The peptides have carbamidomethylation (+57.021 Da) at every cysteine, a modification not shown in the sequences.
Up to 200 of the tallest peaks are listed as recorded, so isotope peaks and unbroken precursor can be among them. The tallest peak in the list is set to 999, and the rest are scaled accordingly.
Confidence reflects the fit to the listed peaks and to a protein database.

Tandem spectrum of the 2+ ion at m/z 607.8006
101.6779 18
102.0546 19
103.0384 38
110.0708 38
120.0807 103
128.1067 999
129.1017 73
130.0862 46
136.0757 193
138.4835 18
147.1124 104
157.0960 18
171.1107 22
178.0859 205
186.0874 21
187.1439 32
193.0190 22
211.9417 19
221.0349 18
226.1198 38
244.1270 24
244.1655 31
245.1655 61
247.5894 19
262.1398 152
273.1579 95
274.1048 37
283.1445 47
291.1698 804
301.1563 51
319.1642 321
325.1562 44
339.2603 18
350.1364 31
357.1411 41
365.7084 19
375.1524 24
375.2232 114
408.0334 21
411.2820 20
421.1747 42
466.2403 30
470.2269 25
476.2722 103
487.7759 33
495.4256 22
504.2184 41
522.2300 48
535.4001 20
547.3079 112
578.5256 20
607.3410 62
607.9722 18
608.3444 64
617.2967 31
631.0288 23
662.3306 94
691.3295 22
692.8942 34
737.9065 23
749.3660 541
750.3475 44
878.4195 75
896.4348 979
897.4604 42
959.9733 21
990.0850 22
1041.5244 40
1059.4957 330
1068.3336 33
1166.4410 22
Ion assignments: 147.11 is y1 +K, 262.14 is y2 +D, 375.22 is y3 +L, 476.27 is y4 +T, 547.31 is y5 +A, 662.33 is y6 +D, 749.37 is y7 +S, 896.43 is y8 +F, 1059.50 is y9 +Y, 319.16 is b2 +[Acetyl]-LY, 129.10 is y1-H2O, 130.09 is y1-NH3, 244.13 is y2-H2O, 878.42 is y8-H2O, 301.16 is b2-H2O, 128.11 is a1, 291.17 is a2, 274.10 is internal SDA, 350.14 is internal FSD, 375.15 is internal SDAT, 120.08 is imm. F, 136.08 is imm. Y
Leading candidate: [Acetyl]-LYFSDATLDK (prob. 99%)
Modified residues: acetylation on the N-terminus; Monoisotopic mass: 1213.5867 Da; Precursor mass error: -0.0 ppm; Matched intensity: 76%; Bonds covered: 9 of 9; Stretches of unproven order: none

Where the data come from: The sample is from Homo sapiens. Proteins were cut into peptides with trypsin. The technique used to fragment the peptides was HCD.